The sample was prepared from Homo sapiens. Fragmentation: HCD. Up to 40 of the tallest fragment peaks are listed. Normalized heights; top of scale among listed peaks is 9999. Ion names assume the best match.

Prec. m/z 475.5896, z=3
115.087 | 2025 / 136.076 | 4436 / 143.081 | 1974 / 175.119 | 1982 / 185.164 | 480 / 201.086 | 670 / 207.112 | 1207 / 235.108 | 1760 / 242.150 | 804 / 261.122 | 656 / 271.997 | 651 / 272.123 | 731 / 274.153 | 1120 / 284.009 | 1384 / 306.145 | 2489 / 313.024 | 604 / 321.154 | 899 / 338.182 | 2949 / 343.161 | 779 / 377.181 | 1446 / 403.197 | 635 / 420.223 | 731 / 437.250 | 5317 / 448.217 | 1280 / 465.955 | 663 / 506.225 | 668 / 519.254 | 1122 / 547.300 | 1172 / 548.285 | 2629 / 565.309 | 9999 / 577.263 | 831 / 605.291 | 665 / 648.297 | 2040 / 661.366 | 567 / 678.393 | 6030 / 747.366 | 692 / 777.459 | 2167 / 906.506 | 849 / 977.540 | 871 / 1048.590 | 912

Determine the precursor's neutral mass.
First m/z − 1.00728, then × 3: 1423.747 Da.

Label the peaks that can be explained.
y(1) = 175.119, y(2) = 338.182, y(3) = 437.250, y(4) = 565.309, y(5) = 678.393, y(6) = 777.459, y(7) = 906.506, y(8) = 977.540, b(2) = 143.081, b(3) = 306.145, b(4) = 377.181, b(5) = 448.217, b(6) = 519.254, b(7) = 648.297, b(8) = 747.366, y(2)-17 = 321.154, y(3)-17 = 420.223, y(4)-18 = 547.300, y(4)-17 = 548.285, y(5)-17 = 661.366, a(2) = 115.087, int AE = 201.086, int AY-28 = 207.112, int AY = 235.108, int LQ = 242.150, int AAE = 272.123, int AAAE = 343.161, immonium Y = 136.076

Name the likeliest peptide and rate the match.
AAYAAAEVLQVYR
Assignment confidence: very strong, 99%
Other possibilities: none found

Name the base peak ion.
For m/z 565.309, the assignment is y(4): the last 4 residues (QVYR), charge 1+.

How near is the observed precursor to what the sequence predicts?
Since the calculated m/z is 475.5893, the error works out to +0.7 ppm.

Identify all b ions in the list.
b2, b3, b4, b5, b6, b7 and b8.